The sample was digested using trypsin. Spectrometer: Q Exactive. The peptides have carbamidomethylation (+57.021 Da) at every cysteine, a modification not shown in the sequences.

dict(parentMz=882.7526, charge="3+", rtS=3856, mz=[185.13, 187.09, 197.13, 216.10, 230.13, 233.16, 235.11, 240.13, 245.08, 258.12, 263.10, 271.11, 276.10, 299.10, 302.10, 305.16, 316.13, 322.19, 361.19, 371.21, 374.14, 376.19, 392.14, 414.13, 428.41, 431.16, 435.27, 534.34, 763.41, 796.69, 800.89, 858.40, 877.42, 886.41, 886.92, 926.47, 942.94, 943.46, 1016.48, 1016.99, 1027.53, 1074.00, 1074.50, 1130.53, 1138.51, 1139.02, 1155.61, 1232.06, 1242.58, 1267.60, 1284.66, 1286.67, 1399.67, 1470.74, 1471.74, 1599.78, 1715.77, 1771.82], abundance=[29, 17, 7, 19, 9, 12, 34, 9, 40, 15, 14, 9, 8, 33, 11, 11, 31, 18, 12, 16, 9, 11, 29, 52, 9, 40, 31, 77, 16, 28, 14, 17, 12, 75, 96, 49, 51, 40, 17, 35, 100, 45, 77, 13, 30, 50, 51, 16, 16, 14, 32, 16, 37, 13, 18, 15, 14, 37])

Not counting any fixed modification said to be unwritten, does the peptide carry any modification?
None.

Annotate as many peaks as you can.
y2 322.19
y3 435.27
y4 534.34
y6 763.41
y7 926.47
y8 1027.53
y9 1155.61
y10 1284.66
y11 1399.67
y12 1470.74
y13 1599.78
y15 1771.82
y15 2+ 886.41
y16 2+ 942.94
y17 2+ 1016.48
y18 2+ 1074.00
y19 2+ 1138.51
b2 185.13
b3 371.21
y2-NH3 305.16
y15-H2O 2+ 877.42
int. AW-CO 230.13
int. DF-CO 235.11
int. ED 245.08
int. AW 258.12
int. DF 263.10
int. GDE 302.10
int. WE 316.13
int. EDF-H2O 374.14
int. DFL 376.19
int. EDF 392.14
int. WED 431.16
y15 2+ M+1 886.92
y17 2+ M+1 1016.99
y18 2+ M+1 1074.50
y19 2+ M+1 1139.02
y12 M+1 1471.74

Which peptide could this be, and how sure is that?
{"IAWEDFLGDEADEKTYNDVLFR": "99%"}